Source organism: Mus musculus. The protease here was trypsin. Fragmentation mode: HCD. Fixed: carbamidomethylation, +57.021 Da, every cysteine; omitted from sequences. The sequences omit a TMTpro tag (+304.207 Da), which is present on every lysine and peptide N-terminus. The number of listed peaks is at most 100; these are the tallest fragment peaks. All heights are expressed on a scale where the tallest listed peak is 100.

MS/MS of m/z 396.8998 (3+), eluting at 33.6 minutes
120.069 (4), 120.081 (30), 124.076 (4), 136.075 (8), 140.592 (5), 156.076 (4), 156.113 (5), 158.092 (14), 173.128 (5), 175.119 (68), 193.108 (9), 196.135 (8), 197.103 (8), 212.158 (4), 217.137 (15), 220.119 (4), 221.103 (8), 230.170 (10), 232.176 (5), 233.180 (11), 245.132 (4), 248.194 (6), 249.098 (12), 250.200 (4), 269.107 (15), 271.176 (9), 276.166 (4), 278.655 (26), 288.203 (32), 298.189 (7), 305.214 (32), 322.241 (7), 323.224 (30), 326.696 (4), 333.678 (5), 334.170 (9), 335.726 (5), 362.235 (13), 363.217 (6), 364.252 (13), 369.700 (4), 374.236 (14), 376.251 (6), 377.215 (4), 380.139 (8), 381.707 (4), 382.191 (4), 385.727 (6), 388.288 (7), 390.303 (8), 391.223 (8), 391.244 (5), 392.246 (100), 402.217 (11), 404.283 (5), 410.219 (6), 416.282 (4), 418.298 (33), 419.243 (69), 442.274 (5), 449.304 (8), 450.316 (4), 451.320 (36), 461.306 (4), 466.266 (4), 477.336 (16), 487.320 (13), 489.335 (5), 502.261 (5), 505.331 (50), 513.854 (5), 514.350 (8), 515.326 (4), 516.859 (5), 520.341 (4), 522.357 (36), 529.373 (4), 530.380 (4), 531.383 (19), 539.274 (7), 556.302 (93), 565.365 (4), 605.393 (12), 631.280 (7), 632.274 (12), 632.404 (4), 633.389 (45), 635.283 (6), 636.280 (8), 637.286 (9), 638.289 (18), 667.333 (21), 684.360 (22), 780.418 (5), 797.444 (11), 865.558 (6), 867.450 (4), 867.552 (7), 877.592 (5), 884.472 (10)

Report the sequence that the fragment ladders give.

Taking the precursor at m/z 396.8998 with its charge of 3+, we get a neutral mass of 1187.678 Da.

y series from the C-terminal end, starting value H2O + H+ (19.018):
y1 175.119: +156.101 = R
y2 288.203: +113.084 = L/I
y3 419.243: +131.040 = M
y4 556.302: +137.059 = H
y5 684.360: +128.058 = Q
y6 797.444: +113.084 = L/I
Taking the last y ion from MH+ leaves 391.24 = S with the terminal +304.21

b ladder, starting at 1.007 for a proton, read from the N-terminus:
b1 392.246: +391.239 = S with the terminal +304.21
b2 505.331: +113.085 = L/I
b3 633.389: +128.058 = Q

Match: SLQHMLR, calculated mass 1187.677 Da. Caveat: nothing in these steps tells L from I.

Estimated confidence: confident, 99%
Peak labels:
b1 392.246
y4 556.302
y3 419.243
y1 175.119
b2 505.331
b3 633.389
intact tag 305.214
y2 288.203
y4++ 278.655
y5 684.360
y5-NH3 667.333
a2 477.336
internal-HM 269.107
internal-ML-CO 217.137
y1-NH3 158.092
b2-H2O 487.320
a1 364.252
a3 605.393
y6 797.444
y3-NH3 402.217
y5-NH3++ 334.170
y2-NH3 271.176
parent-NH3+++ 391.223
y4-NH3 539.274
b4++ 385.727
y6-NH3 780.418
internal-ML 245.132
b4-NH3++ 377.215
internal-HML 382.191